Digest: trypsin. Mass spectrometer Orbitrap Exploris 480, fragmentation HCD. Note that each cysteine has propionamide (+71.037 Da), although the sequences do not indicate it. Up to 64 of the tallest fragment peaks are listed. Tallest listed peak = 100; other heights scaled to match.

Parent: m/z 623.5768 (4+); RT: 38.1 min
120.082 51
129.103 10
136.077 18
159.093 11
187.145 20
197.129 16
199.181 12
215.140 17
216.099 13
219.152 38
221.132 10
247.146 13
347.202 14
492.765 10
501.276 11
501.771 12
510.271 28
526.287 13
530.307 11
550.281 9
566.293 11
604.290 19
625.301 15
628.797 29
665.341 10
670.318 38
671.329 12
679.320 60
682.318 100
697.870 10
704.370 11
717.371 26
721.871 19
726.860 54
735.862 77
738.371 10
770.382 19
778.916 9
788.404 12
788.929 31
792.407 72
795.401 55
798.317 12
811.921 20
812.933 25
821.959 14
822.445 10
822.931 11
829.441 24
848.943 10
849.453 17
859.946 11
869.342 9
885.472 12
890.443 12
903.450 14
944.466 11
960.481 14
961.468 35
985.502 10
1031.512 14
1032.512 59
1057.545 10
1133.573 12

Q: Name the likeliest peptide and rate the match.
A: MRQFQELGHETIIILGDYTAR
Conf.: very strong
Other contenders: none

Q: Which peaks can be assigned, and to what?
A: 682.32: y6, 735.86: b12²⁺, 792.41: b13²⁺, 679.32: b11²⁺, 795.40: y7, 726.86: b12-H2O²⁺, 120.08: Imm-F, 670.32: b11-H2O²⁺, 628.80: b10²⁺, 510.27: y4, 187.15: int. TI-CO, 136.08: Imm-Y, 215.14: int. TI, 197.13: int. TI-H2O, 625.30: y5, 347.20: y3, 501.28: y13³⁺, 566.29: b14³⁺, 848.94: b14²⁺